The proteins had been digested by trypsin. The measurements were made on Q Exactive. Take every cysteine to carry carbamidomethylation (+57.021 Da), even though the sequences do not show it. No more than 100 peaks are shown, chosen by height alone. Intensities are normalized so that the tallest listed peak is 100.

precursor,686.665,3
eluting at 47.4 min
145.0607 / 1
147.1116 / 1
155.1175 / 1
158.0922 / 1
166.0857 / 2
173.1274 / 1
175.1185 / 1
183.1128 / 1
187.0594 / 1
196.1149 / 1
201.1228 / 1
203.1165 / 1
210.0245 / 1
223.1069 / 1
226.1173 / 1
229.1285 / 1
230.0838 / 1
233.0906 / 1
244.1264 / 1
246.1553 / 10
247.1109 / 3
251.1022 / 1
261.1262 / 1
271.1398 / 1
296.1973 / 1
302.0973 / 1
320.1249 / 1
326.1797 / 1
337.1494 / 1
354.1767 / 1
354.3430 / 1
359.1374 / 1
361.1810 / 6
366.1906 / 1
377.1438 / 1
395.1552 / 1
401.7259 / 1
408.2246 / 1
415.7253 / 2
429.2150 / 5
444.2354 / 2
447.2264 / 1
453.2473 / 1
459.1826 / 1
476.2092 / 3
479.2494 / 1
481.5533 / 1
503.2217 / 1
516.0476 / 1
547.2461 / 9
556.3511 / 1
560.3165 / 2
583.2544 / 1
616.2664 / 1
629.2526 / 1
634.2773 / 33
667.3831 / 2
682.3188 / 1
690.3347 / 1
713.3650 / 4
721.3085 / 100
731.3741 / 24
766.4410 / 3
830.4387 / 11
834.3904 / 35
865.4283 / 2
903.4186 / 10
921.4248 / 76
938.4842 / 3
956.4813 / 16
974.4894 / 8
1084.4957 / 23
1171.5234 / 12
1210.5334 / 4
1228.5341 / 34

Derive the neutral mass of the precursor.
Take the m/z, subtract 1.00728, multiply what remains by 3, and you get 2056.973 Da.

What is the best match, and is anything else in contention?
  VM(+15.99)LSLGGGVGSYSLSSADDAR: near certain

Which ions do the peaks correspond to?
721.3085 y7+; 921.4248 y9+; 834.3904 y8+; 1228.5341 y12+; 634.2773 y6+; 731.3741 b8+; 1084.4957 y10+; 956.4813 b11-H2O+; 1171.5234 y11+; 830.4387 b9+; 903.4186 y9-H2O+; 246.1553 y2+; 547.2461 y5+; 974.4894 b11+; 361.1810 y3+; 429.2150 b4-H2O+; 1210.5334 y12-H2O+; 713.3650 b8-H2O+; 476.2092 y4+; 766.4410 b9-CH4SO+; 247.1109 b2+; 560.3165 b5+; 447.2264 b4+; 616.2664 y6-H2O+; 175.1185 y1+; 459.1826 y4-NH3+; 173.1274 internal LS-CO; 223.1069 internal SY-CO; 395.1552 internal GSYS; 261.1262 internal M(+15.99)L; 251.1022 internal SY; 302.0973 internal ADD; 233.0906 internal SY-H2O; 201.1228 internal LS; 296.1973 b3-CH4SO+; 226.1173 internal VGS-H2O; 229.1285 y2-NH3+; 271.1398 internal GGGV; 244.1264 internal VGS; 183.1128 b2-CH4SO+; 145.0607 internal GS; 158.0922 y1-NH3+